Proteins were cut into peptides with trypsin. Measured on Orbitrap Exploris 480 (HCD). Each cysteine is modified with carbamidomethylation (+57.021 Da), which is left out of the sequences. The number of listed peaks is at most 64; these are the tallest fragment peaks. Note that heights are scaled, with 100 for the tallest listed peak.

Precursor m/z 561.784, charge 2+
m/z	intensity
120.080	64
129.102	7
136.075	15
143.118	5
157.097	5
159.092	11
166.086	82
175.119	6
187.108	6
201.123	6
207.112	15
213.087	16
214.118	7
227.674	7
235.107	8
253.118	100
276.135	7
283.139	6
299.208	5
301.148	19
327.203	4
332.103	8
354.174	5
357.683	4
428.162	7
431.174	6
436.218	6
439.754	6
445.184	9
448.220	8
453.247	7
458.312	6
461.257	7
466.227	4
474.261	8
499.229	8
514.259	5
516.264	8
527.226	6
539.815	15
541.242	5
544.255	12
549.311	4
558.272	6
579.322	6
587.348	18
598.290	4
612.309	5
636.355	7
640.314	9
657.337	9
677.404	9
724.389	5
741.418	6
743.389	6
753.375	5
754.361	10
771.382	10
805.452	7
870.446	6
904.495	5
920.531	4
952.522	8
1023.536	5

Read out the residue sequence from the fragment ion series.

The precursor at m/z 561.784 with charge 2+ has a neutral mass of 1121.553 Da.

From the C-terminus, the y series, with water plus one proton (19.018) as its origin:
y1 166.086: +147.068 = F
y2 253.118: +87.032 = S
y? 466.227: +213.109 = possibly G + R, or N + V
y? 579.322: +113.095 = L/I
Last y ion to whole peptide (MH+): 543.24 = residues not identified by this step

Stepping through the b ions from the N-terminus, beginning from a proton (1.007):
b? 157.097: +156.090 = possibly R, or G + V
b? 431.174: +274.077 = possibly C(+57.02) + N
b? 544.255: +113.081 = L/I
b? 657.337: +113.082 = L/I
b? 771.382: +114.045 = a gap consistent with N, or G + G
b? 870.446: +99.064 = V
Gap between the last b ion and the whole peptide (MH+, less water): 234.10 = possibly A + Y, or F + S, or H + P

Together the steps give [gap 156.090][gap 274.077]LL[gap 114.045]VSF, with each open stretch written as its mass. L stands for leucine or isoleucine, which have the same mass.

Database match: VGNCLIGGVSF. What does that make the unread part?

156.090: VG, 156.090 by calculation
274.077: NC[Carbamidomethyl], 274.074 by calculation
114.045: GG, 114.043 by calculation
Peptide mass: 1121.554 Da (calculated).

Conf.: high
Matched peaks:
m/z 166.086: y(1) +F
m/z 253.118: y(2) +S
m/z 466.227: y(5) +GGV
m/z 579.322: y(6) +I
m/z 157.097: b(2) +VG
m/z 431.174: b(4) +NC
m/z 544.255: b(5) +L
m/z 657.337: b(6) +I
m/z 771.382: b(8) +GG
m/z 870.446: b(9) +V
m/z 235.107: y(2)-18
m/z 448.220: y(5)-18
m/z 527.226: b(5)-17
m/z 640.314: b(6)-17
m/z 753.375: b(8)-18
m/z 754.361: b(8)-17
m/z 129.102: a(2)
m/z 743.389: a(8)
m/z 187.108: internal-VS
m/z 214.118: internal-GGV
m/z 301.148: internal-GGVS
m/z 327.203: internal-IGGV
m/z 332.103: internal-GNC
m/z 445.184: internal-GNCL
m/z 120.080: F immonium